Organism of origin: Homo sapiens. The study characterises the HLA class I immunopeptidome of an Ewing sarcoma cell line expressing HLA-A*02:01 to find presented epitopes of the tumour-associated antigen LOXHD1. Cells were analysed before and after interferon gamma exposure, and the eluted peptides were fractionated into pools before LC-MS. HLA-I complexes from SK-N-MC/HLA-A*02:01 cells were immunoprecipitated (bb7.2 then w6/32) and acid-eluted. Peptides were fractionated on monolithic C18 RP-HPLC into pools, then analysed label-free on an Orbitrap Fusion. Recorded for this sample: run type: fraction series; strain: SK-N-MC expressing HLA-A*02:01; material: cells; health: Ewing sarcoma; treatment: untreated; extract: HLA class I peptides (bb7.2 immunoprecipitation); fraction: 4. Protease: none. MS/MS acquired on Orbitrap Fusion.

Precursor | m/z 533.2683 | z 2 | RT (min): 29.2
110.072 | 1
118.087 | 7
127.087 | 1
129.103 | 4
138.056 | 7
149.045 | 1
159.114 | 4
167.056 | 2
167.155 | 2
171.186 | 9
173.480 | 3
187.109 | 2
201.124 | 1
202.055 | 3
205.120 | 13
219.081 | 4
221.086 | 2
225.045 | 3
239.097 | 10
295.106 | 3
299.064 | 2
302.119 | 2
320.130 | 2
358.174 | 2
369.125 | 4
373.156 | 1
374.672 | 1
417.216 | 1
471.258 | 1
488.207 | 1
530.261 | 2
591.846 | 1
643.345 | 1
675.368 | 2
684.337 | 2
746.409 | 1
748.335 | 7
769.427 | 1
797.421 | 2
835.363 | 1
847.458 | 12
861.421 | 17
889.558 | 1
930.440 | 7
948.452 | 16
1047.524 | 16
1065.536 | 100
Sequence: AM[+15.9949]TAKGGDISV (0.99)
Modified residues: oxidation on M2
Mass error: +4.5 ppm
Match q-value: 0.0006
Taxon: Homo sapiens
Order not shown by the fragments: A1-M2, K5-D8
Fragment ions:
  118.09 y1+
  205.12 y2+
  675.37 y7+
  746.41 y8+
  847.46 y9+
  219.08 b2+
  320.13 b3+
  748.34 b8+
  374.67 b8++
  861.42 b9+
  948.45 b10+
  187.11 y2-H2O+
  302.12 b3-H2O+
  373.16 b4-H2O+
  684.34 b8-CH4SO+
  797.42 b9-CH4SO+
  930.44 b10-H2O+
  1065.54 p+
  358.17 int KGGD